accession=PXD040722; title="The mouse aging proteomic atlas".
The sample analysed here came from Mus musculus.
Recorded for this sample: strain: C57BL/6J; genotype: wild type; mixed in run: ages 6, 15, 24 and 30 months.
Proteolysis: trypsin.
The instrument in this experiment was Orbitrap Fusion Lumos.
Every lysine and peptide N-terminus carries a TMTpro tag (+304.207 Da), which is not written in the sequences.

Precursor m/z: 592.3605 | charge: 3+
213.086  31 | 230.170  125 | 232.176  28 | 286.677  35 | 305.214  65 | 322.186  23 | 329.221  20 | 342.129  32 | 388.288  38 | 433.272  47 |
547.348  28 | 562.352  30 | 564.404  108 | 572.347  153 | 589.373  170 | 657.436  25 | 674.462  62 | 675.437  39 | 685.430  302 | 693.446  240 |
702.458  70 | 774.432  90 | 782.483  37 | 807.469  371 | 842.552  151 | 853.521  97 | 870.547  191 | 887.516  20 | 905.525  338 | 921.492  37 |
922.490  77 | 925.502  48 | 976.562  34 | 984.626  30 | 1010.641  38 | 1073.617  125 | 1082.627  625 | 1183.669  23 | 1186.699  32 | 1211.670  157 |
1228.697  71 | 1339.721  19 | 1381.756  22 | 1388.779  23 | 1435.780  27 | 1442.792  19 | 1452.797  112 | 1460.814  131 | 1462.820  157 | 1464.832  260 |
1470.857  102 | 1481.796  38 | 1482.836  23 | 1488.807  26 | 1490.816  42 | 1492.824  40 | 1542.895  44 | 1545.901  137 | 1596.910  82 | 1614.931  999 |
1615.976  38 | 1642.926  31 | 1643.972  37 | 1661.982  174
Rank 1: QRLPAPDEKI (secure)
Modified residues: only the fixed ones; Calculated monoisotopic mass: 1774.0598 Da; Cleavages seen: 8 of 9; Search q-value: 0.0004; Neutral mass: 1774.060 Da; Residues the ladder does not order: P6-D7
Fragment ions: 564.40: y2, 693.45: y3, 905.53: y5, 976.56: y6, 1073.62: y7, 1186.70: y8, 433.27: b1, 589.37: b2, 702.46: b3, 870.55: b5, 1082.63: b7, 1211.67: b8, 1643.97: b9, 675.44: y3-H2O, 887.52: y5-H2O, 572.35: b2-NH3, 286.68: b2-NH3 2+, 685.43: b3-NH3, 782.48: b4-NH3, 853.52: b5-NH3, 674.46: a3, 842.55: a5, 1183.67: a8, 1615.98: a9, 213.09: PD internal, 342.13: PDE internal, 562.35: EK internal, 774.43: PDEK internal, 305.21: intact tag